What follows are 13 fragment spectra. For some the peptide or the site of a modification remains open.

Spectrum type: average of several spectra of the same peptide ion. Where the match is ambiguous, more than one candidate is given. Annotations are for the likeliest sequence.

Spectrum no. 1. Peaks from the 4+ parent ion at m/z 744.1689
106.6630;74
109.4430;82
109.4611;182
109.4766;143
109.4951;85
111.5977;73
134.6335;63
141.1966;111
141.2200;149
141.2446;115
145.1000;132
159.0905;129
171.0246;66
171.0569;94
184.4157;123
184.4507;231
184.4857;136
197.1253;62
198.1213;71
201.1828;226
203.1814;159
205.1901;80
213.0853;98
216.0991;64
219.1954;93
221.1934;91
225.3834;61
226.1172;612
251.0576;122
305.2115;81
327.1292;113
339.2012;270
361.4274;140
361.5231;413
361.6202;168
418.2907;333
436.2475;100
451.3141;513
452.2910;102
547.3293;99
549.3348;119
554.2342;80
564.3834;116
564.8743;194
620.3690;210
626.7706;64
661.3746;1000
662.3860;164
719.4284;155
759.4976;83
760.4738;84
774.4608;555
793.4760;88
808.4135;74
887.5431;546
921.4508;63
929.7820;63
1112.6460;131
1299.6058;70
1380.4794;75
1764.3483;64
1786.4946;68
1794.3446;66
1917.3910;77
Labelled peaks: [(451.3141, "y1 +K[iTRAQ8plex]"), (564.3834, "y2 +L"), (793.4760, "y4 +DN"), (418.2907, "b1 +[iTRAQ8plex]-L"), (661.3746, "b3 +QD"), (774.4608, "b4 +I"), (887.5431, "b5 +L"), (1112.6460, "b7 +PQ"), (327.1292, "int. PDN"), (339.2012, "int. LPQ"), (305.2115, "cleaved tag"), (662.3860, "b3 isotope")]
Best candidate: [iTRAQ8plex]-LQDILPQIISQLGPDNMDNLK[iTRAQ8plex] [90%]
Modifications: an iTRAQ 8-plex tag on the N-terminus and an iTRAQ 8-plex tag on K21
Chemical formula: C117[13C]14H221N33[15N]2O40S

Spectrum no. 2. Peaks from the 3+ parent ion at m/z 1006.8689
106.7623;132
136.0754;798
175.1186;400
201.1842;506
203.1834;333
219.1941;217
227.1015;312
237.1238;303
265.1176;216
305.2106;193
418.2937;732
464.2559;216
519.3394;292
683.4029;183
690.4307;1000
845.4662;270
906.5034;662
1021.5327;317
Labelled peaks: [(175.1186, "y1 +R"), (464.2559, "y4 +AAF"), (690.4307, "y6 +IL"), (906.5034, "y8 +TD"), (1021.5327, "y9 +D"), (418.2937, "b1 +[iTRAQ8plex]-L"), (519.3394, "b2 +T"), (845.4662, "b4 +YY"), (227.1015, "int. PE"), (237.1238, "int. TY-CO"), (265.1176, "int. TY"), (136.0754, "Y immonium"), (305.2106, "cleaved tag")]
Best candidate: [iTRAQ8plex]-LTYYTPEYETK[iTRAQ8plex]DTDILAAFR [90%]
Modifications: an iTRAQ 8-plex tag on the N-terminus and an iTRAQ 8-plex tag on K11
Chemical formula: C125[13C]14H212N30[15N]2O42

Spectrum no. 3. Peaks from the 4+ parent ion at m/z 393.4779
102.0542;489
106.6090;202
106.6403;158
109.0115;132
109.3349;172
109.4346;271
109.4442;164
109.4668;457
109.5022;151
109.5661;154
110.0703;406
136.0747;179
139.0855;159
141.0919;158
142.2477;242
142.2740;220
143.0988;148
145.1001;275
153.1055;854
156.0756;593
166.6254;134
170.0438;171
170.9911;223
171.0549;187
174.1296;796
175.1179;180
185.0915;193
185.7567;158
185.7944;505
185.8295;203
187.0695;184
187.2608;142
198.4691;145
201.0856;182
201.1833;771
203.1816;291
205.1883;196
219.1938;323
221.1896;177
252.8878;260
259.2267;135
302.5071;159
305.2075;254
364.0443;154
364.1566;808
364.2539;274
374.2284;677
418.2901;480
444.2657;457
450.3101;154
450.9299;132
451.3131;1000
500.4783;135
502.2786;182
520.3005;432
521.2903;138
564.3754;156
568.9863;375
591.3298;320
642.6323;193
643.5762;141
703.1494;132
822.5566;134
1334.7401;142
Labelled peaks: [(451.3131, "y1 +K[iTRAQ8plex]"), (520.3005, "b2 +[iTRAQ8plex]-SQ"), (591.3298, "b3 +A"), (502.2786, "b2-H2O"), (364.2539, "a1"), (102.0542, "E immonium"), (305.2075, "cleaved tag")]
Best candidate: [iTRAQ8plex]-SQAETGEIK[iTRAQ8plex] [90%]
Modifications: an iTRAQ 8-plex tag on the N-terminus and an iTRAQ 8-plex tag on K9
Chemical formula: C53[13C]14H115N17[15N]2O23

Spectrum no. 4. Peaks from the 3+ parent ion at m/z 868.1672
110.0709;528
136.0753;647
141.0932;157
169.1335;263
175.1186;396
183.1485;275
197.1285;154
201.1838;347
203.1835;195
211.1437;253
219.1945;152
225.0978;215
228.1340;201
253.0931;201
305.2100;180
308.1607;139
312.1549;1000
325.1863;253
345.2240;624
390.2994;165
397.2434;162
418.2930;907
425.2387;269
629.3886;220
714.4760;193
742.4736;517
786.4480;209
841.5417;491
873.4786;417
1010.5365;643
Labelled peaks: [(175.1186, "y1 +R"), (345.2240, "y3 +VA"), (786.4480, "y7"), (873.4786, "y8 +S"), (1010.5365, "y9 +H"), (418.2930, "b1 +[iTRAQ8plex]-I"), (629.3886, "b3 +NP"), (742.4736, "b4 +L"), (841.5417, "b5 +V"), (390.2994, "a1"), (714.4760, "a4"), (169.1335, "int. VP-CO"), (183.1485, "int. PL-CO"), (197.1285, "int. VP"), (211.1437, "int. PL"), (225.0978, "int. HS"), (228.1340, "int. VQ"), (253.0931, "int. DH"), (312.1549, "int. PVD"), (325.1863, "int. NPL"), (425.2387, "int. PVDL"), (110.0709, "H immonium"), (305.2100, "cleaved tag")]
Best candidate: [iTRAQ8plex]-INPLVPVDLVIDHSVQVDVAR [90%]
Modifications: an iTRAQ 8-plex tag on the N-terminus
Chemical formula: C110[13C]7H196N31[15N]O34

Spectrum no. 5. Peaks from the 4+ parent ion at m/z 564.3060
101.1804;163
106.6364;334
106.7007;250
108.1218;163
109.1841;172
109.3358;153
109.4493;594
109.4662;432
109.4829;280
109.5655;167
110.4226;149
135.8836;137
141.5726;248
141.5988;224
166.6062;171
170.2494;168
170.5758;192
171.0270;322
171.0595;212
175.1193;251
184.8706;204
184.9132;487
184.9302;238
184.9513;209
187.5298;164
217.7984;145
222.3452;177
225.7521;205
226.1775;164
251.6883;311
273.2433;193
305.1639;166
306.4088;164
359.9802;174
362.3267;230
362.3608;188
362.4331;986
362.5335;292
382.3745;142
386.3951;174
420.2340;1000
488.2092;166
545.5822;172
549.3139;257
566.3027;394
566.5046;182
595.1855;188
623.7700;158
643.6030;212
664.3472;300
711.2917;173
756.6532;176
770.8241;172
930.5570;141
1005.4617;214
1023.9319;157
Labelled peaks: [(175.1193, "y1 +R"), (549.3139, "y4 +NIF"), (664.3472, "y5 +D"), (420.2340, "b1 +[iTRAQ8plex]-D"), (1005.4617, "b6"), (305.1639, "y2-NH3")]
Best candidate: [iTRAQ8plex]-DVNEQDVLLFIDNIFR [90%]
Modifications: an iTRAQ 8-plex tag on the N-terminus
Chemical formula: C95[13C]7H160N25[15N]O31

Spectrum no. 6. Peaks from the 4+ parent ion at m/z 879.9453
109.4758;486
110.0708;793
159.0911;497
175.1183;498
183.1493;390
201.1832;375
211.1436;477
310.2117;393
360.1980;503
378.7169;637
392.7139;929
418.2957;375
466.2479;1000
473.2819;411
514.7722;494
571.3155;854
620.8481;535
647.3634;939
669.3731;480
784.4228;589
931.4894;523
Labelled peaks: [(175.1183, "y1 +R"), (360.1980, "y3 +AN"), (473.2819, "y4 +I"), (418.2957, "b1 +[iTRAQ8plex]-L"), (647.3634, "b3 +ND"), (784.4228, "b4 +H"), (392.7139, "b4 2+"), (931.4894, "b5 +F"), (466.2479, "b5 2+"), (514.7722, "b6 2+ +P"), (571.3155, "b7 2+ +L"), (620.8481, "b8 2+ +V"), (183.1493, "int. PL-CO"), (211.1436, "int. PL"), (310.2117, "int. PLV"), (110.0708, "H immonium"), (159.0911, "W immonium")]
Best candidate: [iTRAQ8plex]-LNDHFPLVVWQTGSGTQSNMNANEVIANR [90%]
Modifications: an iTRAQ 8-plex tag on the N-terminus
Chemical formula: C145[13C]7H238N45[15N]O48S

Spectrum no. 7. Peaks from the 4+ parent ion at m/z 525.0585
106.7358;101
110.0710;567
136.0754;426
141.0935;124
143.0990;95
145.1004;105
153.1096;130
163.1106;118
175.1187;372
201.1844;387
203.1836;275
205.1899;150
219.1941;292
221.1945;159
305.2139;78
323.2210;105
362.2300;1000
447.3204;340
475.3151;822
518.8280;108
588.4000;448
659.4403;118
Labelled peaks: [(175.1187, "y1 +R"), (518.8280, "y7 2+"), (362.2300, "b1 +[iTRAQ8plex]-G"), (475.3151, "b2 +I"), (588.4000, "b3 +L"), (659.4403, "b4 +A"), (447.3204, "a2"), (305.2139, "cleaved tag")]
Best candidate: [iTRAQ8plex]-GILAADESTGTIGK[iTRAQ8plex]R [90%]
Modifications: an iTRAQ 8-plex tag on the N-terminus and an iTRAQ 8-plex tag on K14
Chemical formula: C76[13C]14H157N25[15N]2O29

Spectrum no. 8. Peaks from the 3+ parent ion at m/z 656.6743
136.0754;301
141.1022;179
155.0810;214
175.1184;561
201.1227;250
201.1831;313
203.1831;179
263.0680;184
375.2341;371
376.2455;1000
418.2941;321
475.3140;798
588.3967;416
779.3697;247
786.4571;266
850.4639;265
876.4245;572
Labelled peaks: [(175.1184, "y1 +R"), (375.2341, "y3 +SI"), (779.3697, "y7"), (876.4245, "y8 +P"), (376.2455, "b1 +[iTRAQ8plex]-A"), (475.3140, "b2 +V"), (588.3967, "b3 +L"), (850.4639, "b5 +M[Oxidation]D"), (786.4571, "b5-CH4SO"), (155.0810, "int. PG"), (201.1227, "int. SI"), (263.0680, "int. M[Oxidation]D")]
Best candidate: [iTRAQ8plex]-AVLM[Oxidation]DLEPGTMDSIR [50%]; alternatively [iTRAQ8plex]-AVLM[Oxidation]DLEPGTMDSLR [50%]
The sequence fits with Ile and with Leu.

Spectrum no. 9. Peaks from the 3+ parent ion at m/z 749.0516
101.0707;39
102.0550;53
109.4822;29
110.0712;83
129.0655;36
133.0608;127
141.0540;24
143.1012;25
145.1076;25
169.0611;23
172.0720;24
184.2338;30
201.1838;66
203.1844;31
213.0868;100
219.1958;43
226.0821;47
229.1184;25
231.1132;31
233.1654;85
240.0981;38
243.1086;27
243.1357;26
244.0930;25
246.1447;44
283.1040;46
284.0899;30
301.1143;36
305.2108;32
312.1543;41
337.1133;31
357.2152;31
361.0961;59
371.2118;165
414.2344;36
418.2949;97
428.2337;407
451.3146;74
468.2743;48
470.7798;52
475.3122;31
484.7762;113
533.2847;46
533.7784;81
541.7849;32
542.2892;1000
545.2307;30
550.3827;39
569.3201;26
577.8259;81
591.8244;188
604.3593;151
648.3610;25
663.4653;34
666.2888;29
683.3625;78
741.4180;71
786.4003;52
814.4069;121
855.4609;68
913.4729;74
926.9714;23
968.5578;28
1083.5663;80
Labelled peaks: [(133.0608, "y1 +N"), (246.1447, "y2 +I"), (418.2949, "b1 +[iTRAQ8plex]-L"), (475.3122, "b2 +G"), (604.3593, "b3 +E"), (741.4180, "b4 +H"), (371.2118, "b4 2+"), (855.4609, "b5 +N"), (428.2337, "b5 2+"), (484.7762, "b6 2+ +I"), (1083.5663, "b7 +D"), (542.2892, "b7 2+"), (591.8244, "b8 2+ +V"), (648.3610, "b9 2+ +L"), (926.9714, "b14 2+"), (229.1184, "y2-NH3"), (533.2847, "b7-H2O 2+"), (533.7784, "b7-NH3 2+"), (172.0720, "int. GN"), (226.0821, "int. NE-H2O"), (243.1357, "int. LE"), (244.0930, "int. NE"), (283.1040, "int. EGN-H2O"), (301.1143, "int. EGN"), (101.0707, "Q immonium"), (102.0550, "E immonium"), (110.0712, "H immonium"), (305.2108, "cleaved tag")]
Best candidate: [iTRAQ8plex]-LGEHNIDVLEGNEQFIN [99%]
Modifications: an iTRAQ 8-plex tag on the N-terminus
Chemical formula: C91[13C]7H153N26[15N]O33

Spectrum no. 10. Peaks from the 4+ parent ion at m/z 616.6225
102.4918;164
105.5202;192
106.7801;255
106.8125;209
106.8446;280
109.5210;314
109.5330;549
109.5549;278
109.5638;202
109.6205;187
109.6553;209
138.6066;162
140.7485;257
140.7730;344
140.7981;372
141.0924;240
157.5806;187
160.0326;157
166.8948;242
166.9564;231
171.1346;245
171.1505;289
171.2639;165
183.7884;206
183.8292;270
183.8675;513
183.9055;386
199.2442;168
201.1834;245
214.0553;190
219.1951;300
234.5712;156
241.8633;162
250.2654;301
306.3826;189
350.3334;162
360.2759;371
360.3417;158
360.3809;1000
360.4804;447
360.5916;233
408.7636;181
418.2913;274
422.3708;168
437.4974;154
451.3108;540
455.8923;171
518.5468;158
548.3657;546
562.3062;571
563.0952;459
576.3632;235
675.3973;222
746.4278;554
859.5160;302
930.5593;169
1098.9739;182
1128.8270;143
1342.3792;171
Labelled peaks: [(451.3108, "y1 +K[iTRAQ8plex]"), (548.3657, "y2 +P"), (562.3062, "b2 +[iTRAQ8plex]-EQ"), (675.3973, "b3 +L"), (746.4278, "b4 +A"), (859.5160, "b5 +I"), (930.5593, "b6 +A")]
Best candidate: [iTRAQ8plex]-EQLAIAEFADALLIIPK[iTRAQ8plex] [90%]
Modifications: an iTRAQ 8-plex tag on the N-terminus and an iTRAQ 8-plex tag on K17
Chemical formula: C101[13C]14H191N25[15N]2O31

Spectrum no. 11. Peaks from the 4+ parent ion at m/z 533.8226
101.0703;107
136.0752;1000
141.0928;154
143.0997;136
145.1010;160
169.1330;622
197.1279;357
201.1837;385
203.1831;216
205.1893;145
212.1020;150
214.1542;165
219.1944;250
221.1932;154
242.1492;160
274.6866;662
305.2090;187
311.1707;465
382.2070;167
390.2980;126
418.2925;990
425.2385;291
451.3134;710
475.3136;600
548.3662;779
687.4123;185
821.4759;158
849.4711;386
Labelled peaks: [(451.3134, "y1 +K[iTRAQ8plex]"), (548.3662, "y2 +P"), (274.6866, "y2 2+"), (418.2925, "b1 +[iTRAQ8plex]-L"), (475.3136, "b2 +G"), (849.4711, "b5 +PNY"), (390.2980, "a1"), (821.4759, "a5"), (169.1330, "int. PV-CO"), (197.1279, "int. PV"), (212.1020, "int. PN"), (214.1542, "int. LQ-CO"), (242.1492, "int. LQ"), (311.1707, "int. PVN"), (382.2070, "int. PVNA"), (101.0703, "Q immonium"), (136.0752, "Y immonium"), (305.2090, "cleaved tag")]
Best candidate: [iTRAQ8plex]-LGPNYLQLPVNAPK[iTRAQ8plex] [90%]
Modifications: an iTRAQ 8-plex tag on the N-terminus and an iTRAQ 8-plex tag on K14
Chemical formula: C85[13C]14H162N24[15N]2O25

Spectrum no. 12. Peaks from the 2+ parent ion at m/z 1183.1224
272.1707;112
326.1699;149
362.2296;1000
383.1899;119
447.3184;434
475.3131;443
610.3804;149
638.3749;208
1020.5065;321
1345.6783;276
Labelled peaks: [(272.1707, "y2 +PR"), (1020.5065, "y9"), (362.2296, "b1 +[iTRAQ8plex]-G"), (475.3131, "b2 +I"), (638.3749, "b3 +Y"), (447.3184, "a2"), (610.3804, "a3"), (326.1699, "int. DPL"), (383.1899, "int. PAVD")]
Best candidate: [iTRAQ8plex]-GIYPAVDPLDSTSTMLQPR [90%]
Modifications: an iTRAQ 8-plex tag on the N-terminus
Chemical formula: C97[13C]7H169N26[15N]O33S

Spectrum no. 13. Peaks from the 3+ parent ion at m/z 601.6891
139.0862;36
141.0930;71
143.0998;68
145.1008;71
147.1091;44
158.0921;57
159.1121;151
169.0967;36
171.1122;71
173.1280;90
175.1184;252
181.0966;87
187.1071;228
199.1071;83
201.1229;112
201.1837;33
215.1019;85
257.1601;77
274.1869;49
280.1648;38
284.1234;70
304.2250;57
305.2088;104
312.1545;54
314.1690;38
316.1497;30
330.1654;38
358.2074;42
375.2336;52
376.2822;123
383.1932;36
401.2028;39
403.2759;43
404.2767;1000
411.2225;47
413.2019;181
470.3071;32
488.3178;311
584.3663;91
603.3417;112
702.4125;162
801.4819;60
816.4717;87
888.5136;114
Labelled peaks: [(175.1184, "y1 +R"), (274.1869, "y2 +V"), (375.2336, "y3 +T"), (488.3178, "y4 +L"), (603.3417, "y5 +D"), (702.4125, "y6 +V"), (801.4819, "y7 +V"), (888.5136, "y8 +S"), (404.2767, "b1 +[iTRAQ8plex]-V"), (816.4717, "b5"), (158.0921, "y1-NH3"), (257.1601, "y2-NH3"), (358.2074, "y3-NH3"), (470.3071, "y4-H2O"), (584.3663, "b3-H2O"), (376.2822, "a1"), (159.1121, "int. VS-CO"), (169.0967, "int. VS-H2O"), (171.1122, "int. PT-CO"), (173.1280, "int. TV-CO"), (181.0966, "int. PT-H2O"), (187.1071, "int. VS"), (199.1071, "int. PT"), (201.1229, "int. TV"), (215.1019, "int. VD"), (312.1545, "int. DLT-H2O"), (314.1690, "int. VDV"), (316.1497, "int. TVD"), (330.1654, "int. DLT"), (401.2028, "int. VDVS"), (413.2019, "int. PTVD"), (305.2088, "cleaved tag")]
Best candidate: [iTRAQ8plex]-VPTVDVSVVDLTVR [99%]
Modifications: an iTRAQ 8-plex tag on the N-terminus
Chemical formula: C73[13C]7H139N20[15N]O25

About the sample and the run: Sample from Arabidopsis thaliana. Tandem mass spectra were obtained by HCD.